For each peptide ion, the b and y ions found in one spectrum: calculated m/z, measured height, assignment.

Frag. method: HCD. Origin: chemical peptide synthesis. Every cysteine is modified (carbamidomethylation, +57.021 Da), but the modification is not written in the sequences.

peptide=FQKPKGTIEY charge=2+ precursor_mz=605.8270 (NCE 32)
<peaks>
{182.081, 83} [y1]
{276.134, 82} [b2]
{311.124, 13} [y2]
{404.229, 4} [b3]
{450.769, 6} [b8^2+]
{468.263, 4} [y8^2+]
{501.282, 13} [b4]
{515.290, 16} [b9^2+]
{629.377, 3} [b5]
{686.398, 3} [b6]
{710.372, 13} [y6]
{787.446, 12} [b7]
{807.425, 100} [y7]
{900.530, 28} [b8]
{935.520, 78} [y8]
{1029.573, 20} [b9]
</peaks>

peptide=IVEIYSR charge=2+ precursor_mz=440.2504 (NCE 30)
<peaks>
{175.119, 5} [y1]
{213.160, 18} [b2]
{262.151, 4} [y2]
{342.202, 4} [b3]
{425.214, 12} [y3]
{538.298, 22} [y4]
{667.341, 100} [y5]
{766.409, 26} [y6]
</peaks>

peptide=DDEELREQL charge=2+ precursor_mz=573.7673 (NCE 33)
<peaks>
{132.102, 66} [y1]
{231.061, 100} [b2]
{260.160, 7} [y2]
{360.104, 42} [b3]
{444.191, 2} [b7^2+]
{489.146, 18} [b4]
{545.304, 67} [y4]
{602.230, 2} [b5]
{658.388, 79} [y5]
{758.332, 16} [b6]
{787.431, 63} [y6]
{887.374, 18} [b7]
{916.473, 38} [y7]
{1015.433, 15} [b8]
</peaks>

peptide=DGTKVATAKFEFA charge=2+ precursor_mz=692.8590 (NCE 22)
<peaks>
{237.123, 27} [y2]
{274.103, 5} [b3]
{366.166, 6} [y3]
{402.198, 13} [b4]
{501.267, 38} [b5]
{510.280, 11} [b10^2+]
{513.234, 9} [y4]
{556.311, 15} [y10^2+]
{572.304, 23} [b6]
{574.801, 65} [b11^2+]
{606.835, 5} [y11^2+]
{635.346, 88} [y12^2+]
{641.329, 13} [y5]
{648.335, 100} [b12^2+]
{673.352, 13} [b7]
{712.366, 9} [y6]
{744.389, 20} [b8]
{813.414, 19} [y7]
{872.484, 15} [b9]
{884.451, 37} [y8]
{983.520, 24} [y9]
{1019.552, 10} [b10]
{1148.595, 14} [b11]
</peaks>

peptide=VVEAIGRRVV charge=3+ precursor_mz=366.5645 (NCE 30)
<peaks>
{199.144, 4} [b2]
{350.235, 1} [y6^2+]
{373.256, 1} [y3]
{385.753, 19} [y7^2+]
{441.269, 8} [b8^2+]
{450.275, 100} [y8^2+]
{499.809, 69} [y9^2+]
</peaks>

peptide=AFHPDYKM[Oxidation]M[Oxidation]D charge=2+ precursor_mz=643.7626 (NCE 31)
<peaks>
{219.113, 2} [b2]
{281.080, 8} [y2]
{356.172, 100} [b3]
{428.116, 10} [y3]
{466.180, 6} [y7^2+]
{503.726, 3} [b8^2+]
{534.710, 24} [y8^2+]
{556.211, 3} [y4]
{568.251, 5} [b5]
{719.274, 8} [y5]
{731.315, 4} [b6]
{834.301, 3} [y6]
{859.410, 8} [b7]
{931.354, 61} [y7]
</peaks>

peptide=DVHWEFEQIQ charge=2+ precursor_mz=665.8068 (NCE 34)
<peaks>
{147.076, 100} [y1]
{260.160, 27} [y2]
{334.145, 5} [b5^2+]
{352.162, 46} [b3]
{407.680, 1} [b6^2+]
{472.201, 4} [b7^2+]
{538.241, 19} [b4]
{667.283, 36} [b5]
{814.352, 21} [b6]
{943.394, 22} [b7]
{1071.453, 22} [b8]
{1184.537, 3} [b9]
</peaks>

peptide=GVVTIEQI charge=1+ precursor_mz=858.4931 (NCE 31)
<peaks>
{157.097, 22} [b2]
{256.166, 56} [b3]
{260.160, 42} [y2]
{357.213, 100} [b4]
{389.203, 16} [y3]
{470.297, 20} [b5]
{502.287, 18} [y4]
{599.340, 22} [b6]
</peaks>